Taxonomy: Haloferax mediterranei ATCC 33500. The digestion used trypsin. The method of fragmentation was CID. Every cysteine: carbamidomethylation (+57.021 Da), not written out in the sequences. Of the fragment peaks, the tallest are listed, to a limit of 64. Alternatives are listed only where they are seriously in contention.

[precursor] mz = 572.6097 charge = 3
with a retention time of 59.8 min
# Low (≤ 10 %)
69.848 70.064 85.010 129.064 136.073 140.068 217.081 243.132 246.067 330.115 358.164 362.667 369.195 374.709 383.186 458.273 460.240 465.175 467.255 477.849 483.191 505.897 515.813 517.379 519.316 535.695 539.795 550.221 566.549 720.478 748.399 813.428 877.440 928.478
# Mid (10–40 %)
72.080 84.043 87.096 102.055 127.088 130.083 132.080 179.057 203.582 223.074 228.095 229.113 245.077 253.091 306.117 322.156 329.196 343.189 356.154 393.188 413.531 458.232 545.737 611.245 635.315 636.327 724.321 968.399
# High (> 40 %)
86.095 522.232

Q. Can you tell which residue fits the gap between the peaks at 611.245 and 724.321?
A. The step is 113.076; leucine or isoleucine (L/I) has residue mass 113.084 and matches it.

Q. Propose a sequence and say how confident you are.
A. HDTEQIDELLEAM[+15.9949]R - 90%

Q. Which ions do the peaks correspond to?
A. imm. L/I at 86.095, y4 at 522.232, y5 at 635.315, y4-CH4SO at 458.232, imm. E at 102.055, b5 at 611.245, b8 at 968.399, y3 at 393.188, y2 at 322.156, b6 at 724.321, imm. E-H2O at 84.043, b2 at 253.091, y6++ at 374.709, y6 at 748.399, b4-H2O at 465.175, y7 at 877.440, b6++ at 362.667, b4 at 483.191

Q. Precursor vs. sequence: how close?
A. That is an error of +14.0 ppm, since the calculated m/z is 572.6017.

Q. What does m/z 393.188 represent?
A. It is y3 at m/z 393.188: the last 3 residues (AMR), charge 1+.

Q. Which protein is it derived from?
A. Large ribosomal subunit protein uL30 (rpl30P, I3R7N8), residues 141 to 154.